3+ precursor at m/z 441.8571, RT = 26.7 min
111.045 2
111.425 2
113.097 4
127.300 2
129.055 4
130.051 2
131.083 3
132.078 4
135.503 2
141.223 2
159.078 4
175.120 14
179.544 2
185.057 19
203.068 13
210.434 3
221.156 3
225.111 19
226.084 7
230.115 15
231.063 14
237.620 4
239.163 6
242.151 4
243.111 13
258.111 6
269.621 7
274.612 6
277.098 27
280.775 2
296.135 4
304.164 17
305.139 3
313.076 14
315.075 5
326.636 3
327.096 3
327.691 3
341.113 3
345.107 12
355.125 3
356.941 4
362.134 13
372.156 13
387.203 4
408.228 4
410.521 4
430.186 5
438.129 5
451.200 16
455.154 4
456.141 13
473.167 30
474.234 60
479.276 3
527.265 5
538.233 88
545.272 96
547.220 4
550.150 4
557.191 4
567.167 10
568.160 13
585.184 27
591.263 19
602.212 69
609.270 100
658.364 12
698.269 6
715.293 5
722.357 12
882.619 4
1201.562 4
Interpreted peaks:
175.120 y1
304.164 y2
451.200 y3
538.233 y4
269.621 y4^2
609.270 y5
305.139 y5^2
722.357 y6
231.063 b2
345.107 b3
473.167 b4
602.212 b5
715.293 b6
387.203 y3-CH4SO
474.234 y4-CH4SO
237.620 y4-CH4SO^2
545.272 y5-CH4SO
591.263 y5-H2O
296.135 y5-H2O^2
327.096 b3-H2O
455.154 b4-H2O
456.141 b4-NH3
585.184 b5-NH3
698.269 b6-NH3
203.068 a2
131.083 internal-AS-CO
159.078 internal-AS
230.115 internal-QE-CO
243.111 internal-NQ
258.111 internal-QE
372.156 internal-NQE
Assignment: DDNQEIASM(+15.99)ER
ID confidence: 0.99
Modifications: oxidation on M9
Monoisotopic mass: 1322.5409 Da
Share of listed intensity explained: 74%
Source protein: Intraflagellar transport protein 74 homolog (IFT74, Q96LB3)
Species: Homo sapiens
Precursor neutral mass: 1322.549 Da
Stretches of unproven order: none

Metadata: The origin of the sample is Homo sapiens. Digested with trypsin. Fragmentation | HCD.